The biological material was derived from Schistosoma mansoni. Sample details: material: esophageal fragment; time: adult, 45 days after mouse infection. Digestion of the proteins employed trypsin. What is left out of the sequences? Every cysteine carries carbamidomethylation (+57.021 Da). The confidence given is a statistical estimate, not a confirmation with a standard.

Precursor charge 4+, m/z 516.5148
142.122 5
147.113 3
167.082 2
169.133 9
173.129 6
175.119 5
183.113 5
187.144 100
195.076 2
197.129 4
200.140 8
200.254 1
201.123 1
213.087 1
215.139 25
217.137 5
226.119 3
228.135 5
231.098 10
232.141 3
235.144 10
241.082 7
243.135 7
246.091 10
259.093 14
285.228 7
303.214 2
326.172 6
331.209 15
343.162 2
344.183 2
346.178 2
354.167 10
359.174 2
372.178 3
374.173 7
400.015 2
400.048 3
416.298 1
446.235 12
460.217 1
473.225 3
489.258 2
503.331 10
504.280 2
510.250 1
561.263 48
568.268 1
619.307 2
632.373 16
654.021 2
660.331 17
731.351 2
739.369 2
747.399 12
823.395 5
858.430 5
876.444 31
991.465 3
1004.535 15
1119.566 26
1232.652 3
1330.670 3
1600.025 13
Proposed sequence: TLEEIMNLDKEDESLRK, probability 99%
Modified residues: none; Elemental formula: C86H147N23O33S; Precursor mass error: +2.4 ppm; Matched intensity: 66%; Bonds covered: 14 of 16; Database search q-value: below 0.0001
Annotation: {"147.113": "y1", "303.214": "y2", "416.298": "y3", "503.331": "y4", "632.373": "y5", "747.399": "y6", "876.444": "y7", "1004.535": "y8", "1119.566": "y9", "1232.652": "y10", "739.369": "y12²⁺", "215.139": "b2", "344.183": "b3", "473.225": "b4", "200.140": "y3-NH3²⁺", "858.430": "y7-H2O", "197.129": "b2-H2O", "326.172": "b3-H2O", "187.144": "a2", "173.129": "int(SL-CO)", "183.113": "int(SL-H2O)", "201.123": "int(SL)", "228.135": "int(NL)", "231.098": "int(EE-CO)", "241.082": "int(EE-H2O)", "243.135": "int(LE)", "246.091": "int(MN)", "259.093": "int(EE)", "343.162": "int(NLD)", "354.167": "int(LEE-H2O)", "359.174": "int(IMN)", "372.178": "int(LEE)", "374.173": "int(EIM)"}